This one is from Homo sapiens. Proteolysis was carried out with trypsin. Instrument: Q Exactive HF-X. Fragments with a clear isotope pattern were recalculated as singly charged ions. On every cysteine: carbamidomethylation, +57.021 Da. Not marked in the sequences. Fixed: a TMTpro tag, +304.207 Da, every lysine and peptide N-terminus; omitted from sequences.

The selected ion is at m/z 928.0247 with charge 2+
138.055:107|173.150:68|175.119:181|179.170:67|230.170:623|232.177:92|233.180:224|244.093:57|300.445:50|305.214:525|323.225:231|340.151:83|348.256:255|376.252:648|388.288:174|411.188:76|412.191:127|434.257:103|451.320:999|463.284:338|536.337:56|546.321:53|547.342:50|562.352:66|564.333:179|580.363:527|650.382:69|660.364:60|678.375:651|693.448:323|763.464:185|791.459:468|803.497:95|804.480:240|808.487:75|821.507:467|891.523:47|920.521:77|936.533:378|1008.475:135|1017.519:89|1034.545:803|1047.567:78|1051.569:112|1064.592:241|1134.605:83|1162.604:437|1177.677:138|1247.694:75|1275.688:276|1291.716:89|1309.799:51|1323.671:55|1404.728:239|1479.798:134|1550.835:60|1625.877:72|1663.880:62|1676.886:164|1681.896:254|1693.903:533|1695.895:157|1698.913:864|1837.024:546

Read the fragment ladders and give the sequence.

The precursor at m/z 928.0247 with charge 2+ has a neutral mass of 1854.035 Da.

From a start of water plus a proton (19.018), the y ions read from the C-terminal end:
y1 451.320: +432.302 = K(+304.21)
y2 580.363: +129.043 = E
y3 693.448: +113.085 = L/I
y4 821.507: +128.059 = Q
y5 936.533: +115.026 = D
y6 1064.592: +128.059 = Q
y7 1177.677: +113.085 = L/I
y8 1291.716: +114.039 = N
y10 1479.798: +188.082 = a gap (could be S + T, in either order)
What remains between the final y ion and the whole peptide (MH+)? 375.24 = A with the terminal +304.21

b series, N-terminal end first, starting from the mass of a proton (1.007):
b1 376.252: +375.245 = A with the terminal +304.21
b2 463.284: +87.032 = S
b3 564.333: +101.049 = T
b4 678.375: +114.042 = N
b5 791.459: +113.084 = L/I
b7 1034.545: +243.086 = a gap (could be D + Q, or E + N, or G + W, in either order)
b8 1162.604: +128.059 = Q
b9 1275.688: +113.084 = L/I
b10 1404.728: +129.040 = E
Gap between the last b ion and the whole peptide (MH+, less water): 432.30 = K(+304.21)

For the matched peptide, ASTNLQDQLEK, the calculated mass is 1854.034 Da. Note that the steps do not separate L from I.

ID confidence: confident, 99%
Explained peaks: y1 451.320 | b7 1034.545 | b4 678.375 | b1 376.252 | y2 580.363 | tag ion 305.214 | b5 791.459 | y4 821.507 | b8 1162.604 | y5 936.533 | b2 463.284 | y3 693.448 | b9 1275.688 | a1 348.256 | y6 1064.592 | y4-NH3 804.480 | b10 1404.728 | a5 763.464 | b3 564.333 | y7 1177.677 | y10 1479.798 | y4-H2O 803.497 | b7-NH3 1017.519 | y8 1291.716 | a8 1134.605 | y6-NH3 1047.567 | a9 1247.694 | a4 650.382 | y2-H2O 562.352 | b4-H2O 660.364 | int(QD) 244.093 | a3 536.337 | b3-H2O 546.321